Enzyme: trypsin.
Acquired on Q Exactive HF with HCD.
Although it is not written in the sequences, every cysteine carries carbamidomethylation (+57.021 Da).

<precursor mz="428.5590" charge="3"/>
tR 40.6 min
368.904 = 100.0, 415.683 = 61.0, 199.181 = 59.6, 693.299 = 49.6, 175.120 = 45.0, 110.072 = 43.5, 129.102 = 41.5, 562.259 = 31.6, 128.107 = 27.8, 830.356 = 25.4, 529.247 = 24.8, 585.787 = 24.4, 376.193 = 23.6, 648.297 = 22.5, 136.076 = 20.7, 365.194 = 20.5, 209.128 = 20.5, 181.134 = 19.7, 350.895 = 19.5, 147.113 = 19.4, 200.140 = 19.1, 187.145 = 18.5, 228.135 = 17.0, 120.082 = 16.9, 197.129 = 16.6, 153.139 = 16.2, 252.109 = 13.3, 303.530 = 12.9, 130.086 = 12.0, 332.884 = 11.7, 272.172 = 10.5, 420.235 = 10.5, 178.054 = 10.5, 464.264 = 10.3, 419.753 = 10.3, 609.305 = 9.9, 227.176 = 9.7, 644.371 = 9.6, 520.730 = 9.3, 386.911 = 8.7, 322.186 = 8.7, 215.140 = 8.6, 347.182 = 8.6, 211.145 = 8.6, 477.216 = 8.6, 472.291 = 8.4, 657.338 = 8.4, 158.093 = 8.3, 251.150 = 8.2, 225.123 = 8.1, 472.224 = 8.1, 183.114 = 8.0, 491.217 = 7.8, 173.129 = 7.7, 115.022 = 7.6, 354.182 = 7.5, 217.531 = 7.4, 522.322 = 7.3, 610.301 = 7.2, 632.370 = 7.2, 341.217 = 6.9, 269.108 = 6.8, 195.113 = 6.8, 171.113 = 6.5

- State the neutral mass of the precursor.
  1282.655 Da; that is (m/z − 1.00728) times 3.

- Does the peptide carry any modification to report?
  No, there is none to report.

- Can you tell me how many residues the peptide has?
  Its length is 11 residues.

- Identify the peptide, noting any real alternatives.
  LLNLHMADSNR
Reliability: confident, 99%

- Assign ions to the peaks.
  110.072 imm. H, 158.093 y1-NH3, 175.120 y1, 199.181 a2, 227.176 b2, 341.217 b3, 365.194 int NLH, 376.193 y3, 415.683 y7++, 472.224 y8++, 491.217 y4, 520.730 y9-NH3++, 529.247 y9++, 562.259 y5, 585.787 y10++, 693.299 y6, 830.356 y7

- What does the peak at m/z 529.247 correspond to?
  Assignment for m/z 529.247: y9++, i.e. the last 9 residues (NLHMADSNR), charge 2+.

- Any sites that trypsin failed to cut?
  It has none.

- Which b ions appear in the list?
  b2 and b3.

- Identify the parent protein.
  Sugar phosphate isomerase/epimerase family protein (KB449_02390, A0ABT6TB36, Cohnella hashimotonis), residues 231 to 241.